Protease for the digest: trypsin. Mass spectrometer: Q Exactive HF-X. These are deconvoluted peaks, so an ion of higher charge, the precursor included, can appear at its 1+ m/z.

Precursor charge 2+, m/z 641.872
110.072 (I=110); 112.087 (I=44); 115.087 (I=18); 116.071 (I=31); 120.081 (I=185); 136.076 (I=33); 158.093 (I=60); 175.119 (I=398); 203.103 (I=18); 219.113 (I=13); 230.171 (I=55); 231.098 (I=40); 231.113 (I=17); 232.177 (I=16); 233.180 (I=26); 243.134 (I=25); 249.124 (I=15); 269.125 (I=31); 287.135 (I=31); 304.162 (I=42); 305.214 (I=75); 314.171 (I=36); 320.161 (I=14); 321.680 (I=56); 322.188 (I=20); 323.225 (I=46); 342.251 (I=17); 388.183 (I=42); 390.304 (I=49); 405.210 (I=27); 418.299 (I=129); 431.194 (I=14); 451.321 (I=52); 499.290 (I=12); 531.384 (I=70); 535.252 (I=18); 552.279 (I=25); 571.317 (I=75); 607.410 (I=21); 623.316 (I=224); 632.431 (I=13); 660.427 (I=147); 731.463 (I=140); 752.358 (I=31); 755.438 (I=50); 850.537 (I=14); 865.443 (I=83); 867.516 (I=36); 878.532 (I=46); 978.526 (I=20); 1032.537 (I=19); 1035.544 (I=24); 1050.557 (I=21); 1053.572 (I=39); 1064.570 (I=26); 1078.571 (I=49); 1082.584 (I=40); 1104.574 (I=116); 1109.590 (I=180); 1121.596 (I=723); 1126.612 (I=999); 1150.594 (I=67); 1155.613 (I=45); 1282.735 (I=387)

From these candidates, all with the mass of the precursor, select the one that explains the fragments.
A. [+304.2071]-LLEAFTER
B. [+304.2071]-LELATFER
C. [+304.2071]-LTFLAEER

A.

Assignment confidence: near certain
Assigned peaks: 175.119: y1, 1282.735: prec, 623.316: y5, 120.081: F immonium, 660.427: b3, 731.463: b4, 418.299: b1, 865.443: y7, 305.214: tag ion, 531.384: b2, 158.093: y1-NH3, 390.304: a1, 878.532: b5, 112.087: R-NH3 immonium, 388.183: y3-NH3, 304.162: y2, 314.171: LEA internal, 287.135: y2-NH3, 752.358: y6, 405.210: y3, 552.279: y4, 535.252: y4-NH3, 320.161: AFT internal, 850.537: a5, 632.431: a3